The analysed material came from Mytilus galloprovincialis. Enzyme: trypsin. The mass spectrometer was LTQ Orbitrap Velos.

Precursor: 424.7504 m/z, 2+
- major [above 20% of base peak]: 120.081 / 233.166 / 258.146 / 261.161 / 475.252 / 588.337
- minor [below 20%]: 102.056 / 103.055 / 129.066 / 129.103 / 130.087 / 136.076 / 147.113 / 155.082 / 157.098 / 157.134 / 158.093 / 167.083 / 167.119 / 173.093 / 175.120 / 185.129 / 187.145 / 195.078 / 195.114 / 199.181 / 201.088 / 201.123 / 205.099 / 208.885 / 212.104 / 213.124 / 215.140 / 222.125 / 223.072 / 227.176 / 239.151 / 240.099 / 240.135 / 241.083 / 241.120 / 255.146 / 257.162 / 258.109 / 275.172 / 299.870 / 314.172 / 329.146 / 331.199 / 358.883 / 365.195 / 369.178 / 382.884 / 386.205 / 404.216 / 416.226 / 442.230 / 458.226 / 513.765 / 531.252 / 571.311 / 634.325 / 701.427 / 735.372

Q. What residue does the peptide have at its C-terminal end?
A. K (lysine).

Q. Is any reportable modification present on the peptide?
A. No modifications to list.

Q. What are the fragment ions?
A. y1+ +K = 147.113; y2+ +Q = 275.172; y3+ +E = 404.216; y4+ +A = 475.252; y5+ +L = 588.337; y6+ +I = 701.427; b2+ +FI = 261.161; y1-H2O+ = 129.103; y1-NH3+ = 130.087; y2-H2O+ = 257.162; y2-NH3+ = 258.146; y3-H2O+ = 386.205; y4-NH3+ = 458.226; y5-NH3+ = 571.311; a2+ = 233.166; LA-CO internal = 157.134; AE-CO internal = 173.093; LA internal = 185.129; IL-CO internal = 199.181; AE internal = 201.088; IL internal = 227.176; EQ-H2O internal = 240.099; EQ internal = 258.109; LAE internal = 314.172; AEQ internal = 329.146; LAEQ internal = 442.230; imm E = 102.056; imm F = 120.081

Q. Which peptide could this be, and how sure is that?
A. FILAEQK
Confidence in the match: 0.99